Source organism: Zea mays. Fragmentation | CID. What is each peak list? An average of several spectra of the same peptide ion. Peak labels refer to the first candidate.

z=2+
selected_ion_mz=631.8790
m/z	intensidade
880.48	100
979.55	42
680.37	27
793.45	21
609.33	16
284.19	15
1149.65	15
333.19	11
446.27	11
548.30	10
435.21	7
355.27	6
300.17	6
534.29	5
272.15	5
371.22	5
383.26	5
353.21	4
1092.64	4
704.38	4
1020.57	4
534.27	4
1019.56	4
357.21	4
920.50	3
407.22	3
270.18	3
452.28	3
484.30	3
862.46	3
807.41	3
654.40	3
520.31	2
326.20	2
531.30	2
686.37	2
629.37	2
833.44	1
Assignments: {"y2": 333.19, "y3": 446.27, "y4": 609.33, "y5": 680.37, "y6": 793.45, "y7": 880.48, "y8": 979.55, "y9": 1092.64, "y10": 1149.65, "b3": 284.19, "b4": 383.26, "y7-H2O": 862.46, "b5-H2O": 452.28, "a4": 355.27, "GLV internal": 270.18, "SLA internal": 272.15, "LW internal": 300.17, "GLVS internal": 357.21, "VSLA internal": 371.22, "SLAY internal": 435.21, "AYLW internal": 534.27}
Suggested sequence: LGLVSLAYLWK
Posterior probability: 99%
PTMs: none; Theoretical neutral mass: 1261.7434 Da; Matched intensity: 84%; Bond coverage: 9 of 10; Residues the ladder does not order: W10-K11